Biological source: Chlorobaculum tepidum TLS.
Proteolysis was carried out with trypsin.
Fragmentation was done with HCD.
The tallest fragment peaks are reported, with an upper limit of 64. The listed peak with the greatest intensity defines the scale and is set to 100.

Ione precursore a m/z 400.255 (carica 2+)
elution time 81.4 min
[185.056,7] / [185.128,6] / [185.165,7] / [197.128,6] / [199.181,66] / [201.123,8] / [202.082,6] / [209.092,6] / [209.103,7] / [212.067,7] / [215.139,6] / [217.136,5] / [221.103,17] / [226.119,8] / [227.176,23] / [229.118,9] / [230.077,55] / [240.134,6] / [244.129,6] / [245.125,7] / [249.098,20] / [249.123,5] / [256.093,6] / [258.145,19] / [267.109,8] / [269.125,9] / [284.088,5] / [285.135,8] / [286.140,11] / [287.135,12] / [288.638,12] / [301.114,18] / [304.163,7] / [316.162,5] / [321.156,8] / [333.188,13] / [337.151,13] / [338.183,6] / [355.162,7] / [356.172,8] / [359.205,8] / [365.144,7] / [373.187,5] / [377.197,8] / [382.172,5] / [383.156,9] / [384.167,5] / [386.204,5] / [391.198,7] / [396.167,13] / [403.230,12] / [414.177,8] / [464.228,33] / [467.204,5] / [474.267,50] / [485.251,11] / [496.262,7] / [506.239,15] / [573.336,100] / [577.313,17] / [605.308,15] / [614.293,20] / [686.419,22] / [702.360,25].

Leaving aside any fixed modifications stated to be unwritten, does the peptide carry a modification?
No, none to report.

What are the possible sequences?
1. LLVAVER	99%

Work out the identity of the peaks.
| m/z | ion |
|---|---|
| 573.34 | y5 |
| 199.18 | a2 |
| 474.27 | y4 |
| 227.18 | b2 |
| 686.42 | y6 |
| 403.23 | y3 |
| 287.14 | y2-NH3 |
| 304.16 | y2 |
| 386.20 | y3-NH3 |

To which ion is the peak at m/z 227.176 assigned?
The ion observed at m/z 227.176 is b2. It represents the first 2 residues (LL), charge 1+.

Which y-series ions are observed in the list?
y2, y3, y4, y5 and y6.

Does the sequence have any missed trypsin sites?
It has none.

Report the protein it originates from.
LemA family protein (CT1790.1, Q4W537), residues 112 to 118.